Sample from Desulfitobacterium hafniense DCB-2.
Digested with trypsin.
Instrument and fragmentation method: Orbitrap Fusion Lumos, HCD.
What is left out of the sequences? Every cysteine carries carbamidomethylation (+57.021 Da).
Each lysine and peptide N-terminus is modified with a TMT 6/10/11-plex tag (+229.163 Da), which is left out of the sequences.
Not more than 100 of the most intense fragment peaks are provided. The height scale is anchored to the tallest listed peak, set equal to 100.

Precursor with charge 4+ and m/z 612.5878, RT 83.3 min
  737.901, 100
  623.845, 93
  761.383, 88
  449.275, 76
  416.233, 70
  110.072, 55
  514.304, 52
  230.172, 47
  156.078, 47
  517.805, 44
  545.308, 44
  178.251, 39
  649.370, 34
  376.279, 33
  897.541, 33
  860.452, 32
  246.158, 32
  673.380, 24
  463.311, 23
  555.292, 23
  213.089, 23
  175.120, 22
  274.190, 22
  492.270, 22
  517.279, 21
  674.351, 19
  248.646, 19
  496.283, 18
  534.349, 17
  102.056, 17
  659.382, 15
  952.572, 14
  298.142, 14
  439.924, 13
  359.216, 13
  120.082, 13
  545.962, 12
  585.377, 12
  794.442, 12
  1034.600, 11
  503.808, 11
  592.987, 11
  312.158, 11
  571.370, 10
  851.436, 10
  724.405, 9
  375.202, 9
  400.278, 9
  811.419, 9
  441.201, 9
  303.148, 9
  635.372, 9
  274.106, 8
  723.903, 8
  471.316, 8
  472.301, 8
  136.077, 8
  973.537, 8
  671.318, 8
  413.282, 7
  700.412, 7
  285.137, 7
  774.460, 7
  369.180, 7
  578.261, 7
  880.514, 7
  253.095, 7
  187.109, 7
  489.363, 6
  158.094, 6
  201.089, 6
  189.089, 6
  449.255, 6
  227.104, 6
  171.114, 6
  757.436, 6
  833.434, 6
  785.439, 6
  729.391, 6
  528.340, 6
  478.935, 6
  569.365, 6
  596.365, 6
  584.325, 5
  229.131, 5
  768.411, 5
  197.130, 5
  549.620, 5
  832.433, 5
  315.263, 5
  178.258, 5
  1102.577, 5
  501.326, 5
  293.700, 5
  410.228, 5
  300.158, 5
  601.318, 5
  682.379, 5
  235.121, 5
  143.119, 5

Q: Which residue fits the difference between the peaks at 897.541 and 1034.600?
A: For a gap of 137.059, the match is histidine (H), with residue mass 137.059.

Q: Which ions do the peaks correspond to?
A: 175.120 y1 +R; 246.158 y2 +A; 375.202 y3 +E; 545.308 y5 +GL; 674.351 y6 +E; 761.383 y7 +S; 860.452 y8 +V; 973.537 y9 +I; 1102.577 y10 +E; 293.700 b3²⁺ +SLR; 897.541 b6 +PVD; 449.275 b6²⁺; 1034.600 b7 +H; 517.805 b7²⁺; 623.845 b9²⁺ +PD; 416.233 b9³⁺; 673.380 b10²⁺ +V; 449.255 b10³⁺; 737.901 b11²⁺ +E; 492.270 b11³⁺; 794.442 b12²⁺ +I; 158.094 y1-NH3; 229.131 y2-NH3; 569.365 b3-NH3; 880.514 b6-NH3; 729.391 b11-NH3²⁺; 785.439 b12-H2O²⁺; 143.119 internal GL-CO; 171.114 internal GL; 187.109 internal VS; 197.130 internal PV; 201.089 internal EA; 213.089 internal PD; 235.121 internal HP; 253.095 internal DH; 274.106 internal SEG; 300.158 internal EGL; 312.158 internal PVD; 441.201 internal PDVE; 102.056 Imm-E; 110.072 Imm-H; 230.172 whole tag

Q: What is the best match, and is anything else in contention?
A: SLRPVDHPDVEIVSEGLEAR
Reliability: 99%
Other contenders: none found

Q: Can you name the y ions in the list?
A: y1, y2, y3, y5, y6, y7, y8, y9 and y10.